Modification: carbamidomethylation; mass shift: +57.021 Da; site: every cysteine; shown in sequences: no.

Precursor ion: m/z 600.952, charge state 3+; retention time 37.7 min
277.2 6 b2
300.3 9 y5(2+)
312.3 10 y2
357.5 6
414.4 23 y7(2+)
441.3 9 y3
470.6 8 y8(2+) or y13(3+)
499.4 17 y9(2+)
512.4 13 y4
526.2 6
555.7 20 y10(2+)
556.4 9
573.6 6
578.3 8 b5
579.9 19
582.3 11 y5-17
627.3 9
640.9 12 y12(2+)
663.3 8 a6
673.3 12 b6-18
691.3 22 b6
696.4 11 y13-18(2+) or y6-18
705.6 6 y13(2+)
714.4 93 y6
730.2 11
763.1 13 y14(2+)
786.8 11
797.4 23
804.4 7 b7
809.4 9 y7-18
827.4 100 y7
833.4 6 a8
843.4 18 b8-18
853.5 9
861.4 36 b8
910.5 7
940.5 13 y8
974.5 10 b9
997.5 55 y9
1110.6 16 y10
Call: M[+15.9949]EDEGLLGILDSAEHR (0.99)
Modified residues: oxidation on M1; Calculated monoisotopic mass: 1799.8360 Da; Cleavages seen: 13 of 15; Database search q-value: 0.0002; Measured neutral mass: 1799.834 Da

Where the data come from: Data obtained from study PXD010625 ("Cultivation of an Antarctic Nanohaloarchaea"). Digestion of the proteins employed trypsin. Data were collected on Orbitrap Fusion Lumos. Fragment m/z values are accurate only to about 0.5.